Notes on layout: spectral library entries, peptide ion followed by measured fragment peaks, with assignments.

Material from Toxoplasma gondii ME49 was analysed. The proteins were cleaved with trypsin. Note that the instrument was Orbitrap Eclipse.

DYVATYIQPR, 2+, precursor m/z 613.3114
86.096	11	imm. L/I
120.080	3	?
129.102	8	?
130.086	2	?
136.075	9	imm. Y
147.112	4	?
157.096	3	?
171.113	4	internal VA
175.119	5	y1
180.102	4	?
181.521	4	?
185.091	3	?
191.083	3	?
199.180	6	?
233.092	3	?
237.124	4	?
251.102	71	a2
255.145	7	y2-17
272.171	13	y2
279.097	53	b2
318.145	4	?
366.176	2	?
378.166	13	b3
383.203	3	y3-17
400.230	13	y3
415.732	5	y7-18(2+)
513.314	20	y4
532.235	4	b5-18
587.304	5	?
676.377	26	y5
691.343	2	?
732.861	2	?
734.385	4	?
777.425	53	y6
830.448	9	y7-18
848.461	100	y7
929.520	5	y8-18
947.327	3	?
947.530	32	y8
963.506	2	?
Match probability: 90%

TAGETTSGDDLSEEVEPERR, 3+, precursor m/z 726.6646
129.102	16	?
136.075	17	?
145.097	25	a2
155.081	18	b2-18
171.076	15	?
173.092	20	b2
175.119	16	y1
207.113	15	?
230.113	12	b3
249.989	12	?
283.105	15	?
297.192	18	?
331.224	12	y2
520.784	12	?
569.309	100	?
580.798	22	?
622.326	32	y10(2+)
623.351	13	?
635.334	14	?
654.343	38	?
679.833	28	y11(2+)
698.385	20	?
699.386	22	?
762.387	28	?
763.386	47	?
764.387	56	?
765.859	18	y13(2+)
809.382	50	y14(2+)
859.899	59	y15(2+)
875.418	22	?
892.427	34	?
894.418	23	?
910.421	64	y16(2+)
927.514	15	?
1003.454	85	y18(2+)
1039.546	20	?
1040.561	37	?
1057.470	12	?
1089.494	18	p(2+)
1194.624	12	?
Match probability: 99%

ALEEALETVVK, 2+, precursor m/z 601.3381
86.096	60	imm. L/I
110.071	17	?
120.081	25	?
129.102	14	y1-18
136.076	14	?
147.113	23	y1
157.133	100	a2
159.112	12	?
175.119	22	?
181.522	14	?
185.128	67	b2
200.139	15	?
201.123	13	internal TV
215.139	14	internal LE-28
228.134	10	?
241.083	9	?
243.135	11	internal LE
246.181	15	y2
312.118	12	?
314.172	22	b3
446.298	18	y4
474.267	12	?
496.278	13	?
524.269	10	?
575.340	31	y5
625.318	30	?
688.426	39	y6
711.372	14	?
716.372	14	?
754.369	9	?
759.463	55	y7
772.385	38	?
883.418	10	?
888.505	69	y8
900.443	11	?
902.457	15	?
999.540	14	y9-18
1015.477	15	?
1017.547	79	y9
1102.502	16	?
Match probability: 99%

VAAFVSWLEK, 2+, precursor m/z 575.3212
86.096	20	imm. L/I
120.080	39	imm. F
129.101	12	y1-18
143.117	48	a2
158.092	10	?
171.112	76	b2
191.118	18	internal AF-28
201.123	18	?
219.113	12	internal AF
221.129	9	?
228.135	10	?
233.164	22	?
242.150	27	b3
249.123	15	?
258.145	18	y2-18
261.160	14	?
297.156	15	?
299.172	10	?
299.209	13	?
303.170	13	?
315.167	32	?
318.181	11	internal AFV
361.224	11	?
383.229	11	?
387.205	10	internal SWL
389.237	17	y3
444.225	10	?
446.276	13	?
458.241	23	?
547.322	10	?
557.309	16	b6-18
662.352	65	y5
704.409	15	?
761.420	57	y6
850.479	10	?
851.483	32	?
908.489	55	y7
964.569	14	?
979.526	100	y8
1050.563	39	y9
Match probability: 99%

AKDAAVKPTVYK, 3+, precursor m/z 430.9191
110.071	7	?
129.102	100	y1-18
130.086	12	y1-17
136.075	29	imm. Y
143.118	8	?
147.113	15	y1
159.076	7	?
175.119	9	?
181.097	6	?
185.128	5	?
185.165	5	?
187.072	15	?
199.108	6	?
200.140	5	b2
226.156	5	?
244.166	9	?
258.109	16	internal DAA
280.166	8	internal PTV-18
298.178	9	internal PTV
304.177	10	y5(2+)
310.177	18	y2
315.169	6	b3
357.177	6	internal DAAV
386.204	5	b4
398.756	18	?
409.248	6	y3
433.249	5	b9-17(2+)
470.315	7	?
510.290	8	y4
529.257	31	?
541.272	5	?
546.314	10	y10(2+)
549.299	6	?
553.349	9	?
589.334	6	y5-18
607.347	31	y5
617.343	7	?
620.329	5	?
648.333	10	?
735.443	12	y6
Match probability: 99%